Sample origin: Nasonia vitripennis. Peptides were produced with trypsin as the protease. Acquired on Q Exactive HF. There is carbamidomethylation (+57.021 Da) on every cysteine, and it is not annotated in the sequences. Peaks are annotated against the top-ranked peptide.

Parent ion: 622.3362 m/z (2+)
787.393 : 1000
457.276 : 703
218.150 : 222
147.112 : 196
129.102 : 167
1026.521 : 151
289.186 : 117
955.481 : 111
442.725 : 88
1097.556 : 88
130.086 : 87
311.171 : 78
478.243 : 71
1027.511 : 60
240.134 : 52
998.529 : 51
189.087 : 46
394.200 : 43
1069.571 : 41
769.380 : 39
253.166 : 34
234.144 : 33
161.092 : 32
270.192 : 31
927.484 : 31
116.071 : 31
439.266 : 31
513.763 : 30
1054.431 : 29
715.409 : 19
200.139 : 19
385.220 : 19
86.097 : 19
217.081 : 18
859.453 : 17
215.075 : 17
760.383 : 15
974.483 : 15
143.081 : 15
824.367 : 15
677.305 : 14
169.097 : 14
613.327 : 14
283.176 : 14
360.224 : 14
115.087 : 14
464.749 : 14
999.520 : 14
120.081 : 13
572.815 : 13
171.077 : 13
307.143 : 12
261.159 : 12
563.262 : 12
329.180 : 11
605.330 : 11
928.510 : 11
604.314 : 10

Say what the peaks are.
| m/z | ion |
|---|---|
| 86.097 | immonium L/I |
| 115.087 | int AA-CO |
| 129.102 | y1-H2O |
| 130.086 | y1-NH3 |
| 143.081 | int AA |
| 147.112 | y1 |
| 169.097 | int PA |
| 200.139 | y2-H2O |
| 217.081 | int TD |
| 218.150 | y2 |
| 240.134 | int PAA |
| 253.166 | b2-NH3 |
| 270.192 | b2 |
| 289.186 | y3 |
| 311.171 | int PAAA |
| 360.224 | y4 |
| 385.220 | b3 |
| 394.200 | b7++ |
| 442.725 | b8++ |
| 457.276 | y5 |
| 478.243 | b9++ |
| 513.763 | b10++ |
| 613.327 | parent-H2O++ |
| 760.383 | y8 |
| 769.380 | b7-H2O |
| 787.393 | b7 |
| 859.453 | y9 |
| 927.484 | a9 |
| 955.481 | b9 |
| 974.483 | y10 |
| 998.529 | a10 |
| 1026.521 | b10 |
| 1097.556 | b11 |

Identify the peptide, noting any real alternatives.
IRDVSTDPAAAK
Est. probability: 99%
Probably mixed in: STDDFNGAQCK [z=2] - b2 189.087, y2 307.143, y5 563.262, y6 677.305, y7 824.367, y9 1054.431